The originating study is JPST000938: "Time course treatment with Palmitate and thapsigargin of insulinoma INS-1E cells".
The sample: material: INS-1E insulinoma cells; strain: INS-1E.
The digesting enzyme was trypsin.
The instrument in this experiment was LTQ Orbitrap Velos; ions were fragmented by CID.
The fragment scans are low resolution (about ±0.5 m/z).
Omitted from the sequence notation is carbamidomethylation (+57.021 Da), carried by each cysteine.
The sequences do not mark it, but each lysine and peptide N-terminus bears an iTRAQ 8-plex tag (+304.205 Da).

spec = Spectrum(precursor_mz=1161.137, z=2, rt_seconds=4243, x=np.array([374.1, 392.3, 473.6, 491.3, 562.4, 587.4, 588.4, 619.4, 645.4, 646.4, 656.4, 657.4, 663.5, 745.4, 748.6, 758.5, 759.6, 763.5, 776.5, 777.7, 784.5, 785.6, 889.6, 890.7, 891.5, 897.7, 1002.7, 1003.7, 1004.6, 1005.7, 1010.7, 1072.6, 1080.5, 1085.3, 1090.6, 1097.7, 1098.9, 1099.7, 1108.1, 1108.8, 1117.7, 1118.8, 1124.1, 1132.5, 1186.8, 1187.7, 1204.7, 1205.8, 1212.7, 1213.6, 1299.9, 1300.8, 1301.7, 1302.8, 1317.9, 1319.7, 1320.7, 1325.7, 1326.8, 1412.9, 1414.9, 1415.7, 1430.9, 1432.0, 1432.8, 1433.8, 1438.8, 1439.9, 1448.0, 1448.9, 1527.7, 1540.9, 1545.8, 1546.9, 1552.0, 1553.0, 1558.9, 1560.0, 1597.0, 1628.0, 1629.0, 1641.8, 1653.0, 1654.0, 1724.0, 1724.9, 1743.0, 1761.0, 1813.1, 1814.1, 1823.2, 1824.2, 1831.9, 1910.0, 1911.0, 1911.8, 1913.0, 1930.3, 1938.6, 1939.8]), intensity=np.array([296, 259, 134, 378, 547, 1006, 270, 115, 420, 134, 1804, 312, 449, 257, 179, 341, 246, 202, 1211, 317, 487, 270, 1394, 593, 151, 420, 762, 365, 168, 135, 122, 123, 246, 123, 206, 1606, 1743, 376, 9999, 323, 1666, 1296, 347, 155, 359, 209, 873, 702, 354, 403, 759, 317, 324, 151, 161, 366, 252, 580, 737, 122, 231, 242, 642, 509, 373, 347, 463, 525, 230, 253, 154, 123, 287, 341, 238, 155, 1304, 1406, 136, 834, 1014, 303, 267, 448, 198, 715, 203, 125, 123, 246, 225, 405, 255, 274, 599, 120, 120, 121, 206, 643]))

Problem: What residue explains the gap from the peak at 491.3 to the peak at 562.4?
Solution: Measured gap 71.1 versus residue mass 71.0: a match to alanine (A).

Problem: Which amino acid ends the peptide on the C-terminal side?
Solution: The residue is arginine (R).

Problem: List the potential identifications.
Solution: SVATLILDSLLQCP[+15.9949]VDTR - good

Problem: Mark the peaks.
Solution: [(374.1, "y3-NH3"), (392.3, "b1"), (491.3, "b2"), (562.4, "b3"), (645.4, "b4-H2O"), (646.4, "b4-H2O+i"), (663.5, "b4"), (745.4, "y6-H2O"), (758.5, "b5-H2O"), (763.5, "y6"), (776.5, "b5"), (889.6, "b6"), (890.7, "b6+i"), (1002.7, "b7"), (1003.7, "b7+i"), (1117.7, "b8"), (1118.8, "b8+i"), (1186.8, "b9-H2O"), (1204.7, "b9 or y10"), (1299.9, "b10-H2O"), (1300.8, "b10-H2O+i"), (1301.7, "y11-H2O"), (1302.8, "y11-H2O+i"), (1317.9, "b10"), (1319.7, "y11"), (1320.7, "y11+i"), (1415.7, "y12-NH3"), (1430.9, "b11"), (1432.0, "b11+i"), (1540.9, "b12-H2O"), (1545.8, "y13"), (1546.9, "y13+i"), (1558.9, "b12"), (1560.0, "b12+i"), (1743.0, "y15-NH3")]

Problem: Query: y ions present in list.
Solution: y6, y11 and y13.

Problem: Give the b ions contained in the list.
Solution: b1, b2, b3, b4, b5, b6, b7, b8, b10, b11 and b12.

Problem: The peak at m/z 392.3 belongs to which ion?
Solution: The peak at m/z 392.3 is assigned to b1, which represents the first residue (S), charge 1+.

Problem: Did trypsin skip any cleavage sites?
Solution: Count: 0.